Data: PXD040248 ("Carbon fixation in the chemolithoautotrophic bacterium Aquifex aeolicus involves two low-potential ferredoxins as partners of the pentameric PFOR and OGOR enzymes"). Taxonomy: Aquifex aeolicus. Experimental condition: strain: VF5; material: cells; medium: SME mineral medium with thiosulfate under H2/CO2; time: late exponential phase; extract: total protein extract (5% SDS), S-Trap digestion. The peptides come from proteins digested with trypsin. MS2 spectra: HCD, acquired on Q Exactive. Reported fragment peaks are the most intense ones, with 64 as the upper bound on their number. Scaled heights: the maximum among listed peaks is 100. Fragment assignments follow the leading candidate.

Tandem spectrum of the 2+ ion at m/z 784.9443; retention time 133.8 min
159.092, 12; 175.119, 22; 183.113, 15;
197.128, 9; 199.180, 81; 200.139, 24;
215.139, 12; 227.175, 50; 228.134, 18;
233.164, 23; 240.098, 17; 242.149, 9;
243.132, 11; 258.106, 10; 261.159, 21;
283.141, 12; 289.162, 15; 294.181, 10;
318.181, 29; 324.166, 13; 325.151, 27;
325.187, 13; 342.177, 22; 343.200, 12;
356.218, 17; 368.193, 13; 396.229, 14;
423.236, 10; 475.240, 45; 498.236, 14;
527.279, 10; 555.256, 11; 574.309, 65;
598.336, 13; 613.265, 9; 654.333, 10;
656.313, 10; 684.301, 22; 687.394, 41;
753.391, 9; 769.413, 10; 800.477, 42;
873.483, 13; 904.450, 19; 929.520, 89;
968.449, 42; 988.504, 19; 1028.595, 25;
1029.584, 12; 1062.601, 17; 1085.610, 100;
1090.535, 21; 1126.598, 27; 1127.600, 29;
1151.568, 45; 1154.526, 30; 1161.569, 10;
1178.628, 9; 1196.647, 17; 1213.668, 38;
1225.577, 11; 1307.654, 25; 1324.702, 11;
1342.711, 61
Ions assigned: Imm-W at 159.092 | y1 at 175.119 | a2 at 199.180 | internal-IE-CO at 215.139 | b2 at 227.175 | internal-IE at 243.132 | y2 at 289.162 | b3 at 356.218 | y3 at 475.240 | y4 at 574.309 | y10-H2O++ at 598.336 | y5 at 687.394 | b7 at 769.413 | y6 at 800.477 | y7 at 929.520 | y8 at 1028.595 | y9 at 1085.610 | y10-NH3 at 1196.647 | y10 at 1213.668 | y11-H2O at 1324.702 | y11 at 1342.711
Possible identities:
1. LIEQGVELIVWNR (prob. 99%)
Modified residues: none | Matched intensity: 51% | Backbone bonds with an ion: 11 of 12 | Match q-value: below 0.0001 | Species: Aquifex aeolicus | Neutral mass: 1567.874 Da
Likely interfering peptide: QVNVPYIVVFM(+15.99)NK (2+, m/z 783.92): b2 at 228.134 | b3 at 342.177 | y4 at 555.256 | y6 at 753.391 | y9 at 1126.598